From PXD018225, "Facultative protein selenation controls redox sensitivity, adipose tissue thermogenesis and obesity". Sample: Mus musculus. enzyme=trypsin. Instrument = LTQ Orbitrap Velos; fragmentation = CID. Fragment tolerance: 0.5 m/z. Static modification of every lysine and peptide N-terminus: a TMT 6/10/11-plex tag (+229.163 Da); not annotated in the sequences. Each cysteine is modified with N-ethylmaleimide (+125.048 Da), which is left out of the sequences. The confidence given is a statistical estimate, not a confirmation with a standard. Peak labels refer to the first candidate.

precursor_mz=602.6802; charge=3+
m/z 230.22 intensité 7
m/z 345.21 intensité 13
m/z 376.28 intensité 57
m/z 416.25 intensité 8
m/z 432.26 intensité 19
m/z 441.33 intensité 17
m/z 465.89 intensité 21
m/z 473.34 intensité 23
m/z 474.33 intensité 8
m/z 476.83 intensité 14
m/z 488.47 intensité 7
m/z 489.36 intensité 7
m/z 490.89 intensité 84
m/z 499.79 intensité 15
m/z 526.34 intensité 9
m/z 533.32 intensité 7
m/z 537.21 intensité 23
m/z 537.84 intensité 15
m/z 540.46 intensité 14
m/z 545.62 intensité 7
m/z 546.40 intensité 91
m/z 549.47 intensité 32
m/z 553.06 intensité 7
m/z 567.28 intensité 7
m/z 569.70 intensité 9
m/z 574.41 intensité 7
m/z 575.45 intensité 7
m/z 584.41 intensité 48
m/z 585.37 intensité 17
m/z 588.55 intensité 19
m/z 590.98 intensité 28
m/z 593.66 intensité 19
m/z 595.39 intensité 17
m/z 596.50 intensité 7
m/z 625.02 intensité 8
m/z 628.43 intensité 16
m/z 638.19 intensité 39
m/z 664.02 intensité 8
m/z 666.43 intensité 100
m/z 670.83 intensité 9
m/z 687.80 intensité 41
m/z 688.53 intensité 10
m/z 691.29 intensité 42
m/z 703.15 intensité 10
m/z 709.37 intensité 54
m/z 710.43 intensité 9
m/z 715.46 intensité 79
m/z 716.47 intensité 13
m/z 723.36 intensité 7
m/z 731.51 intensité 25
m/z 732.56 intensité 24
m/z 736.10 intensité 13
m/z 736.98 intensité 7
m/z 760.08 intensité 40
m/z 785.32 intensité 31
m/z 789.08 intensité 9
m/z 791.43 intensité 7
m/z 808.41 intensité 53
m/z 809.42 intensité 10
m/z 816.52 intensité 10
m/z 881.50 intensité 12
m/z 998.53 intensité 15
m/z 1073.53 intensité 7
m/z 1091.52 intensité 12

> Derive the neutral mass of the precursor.
1805.019 Da, found by subtracting 1.00728 from the m/z and multiplying the difference by 3.

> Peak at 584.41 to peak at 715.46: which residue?
Gap of 131.05 observed, consistent with residue mass 131.04 for methionine (M).

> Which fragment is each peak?
y3 = 345.21, y4 = 432.26, y5 = 595.39, y6 = 709.37, y7 = 808.41, y10 = 1091.52, y10(2+) = 546.40, b3 = 584.41, b4 = 715.46, b7 = 998.53, b7(2+) = 499.79, b8(2+) = 549.47, b10(2+) = 687.80, b11(2+) = 731.51, b12(2+) = 760.08, b13(2+) = 816.52, y7-NH3 = 791.43, y10-H2O = 1073.53, b6-H2O = 881.50, b7-H2O(2+) = 490.89, b8-H2O(2+) = 540.46, b3+i = 585.37, y5+i = 596.50, y6+i = 710.43, b4+i = 716.47, y7+i = 809.42

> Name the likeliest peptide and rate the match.
LLQMPSVVNYSGLR, confident

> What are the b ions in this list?
b3, b4, b7, b8, b10, b11, b12 and b13.

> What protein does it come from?
Inverted formin-2 (Inf2, Q0GNC1), residues 41 to 54.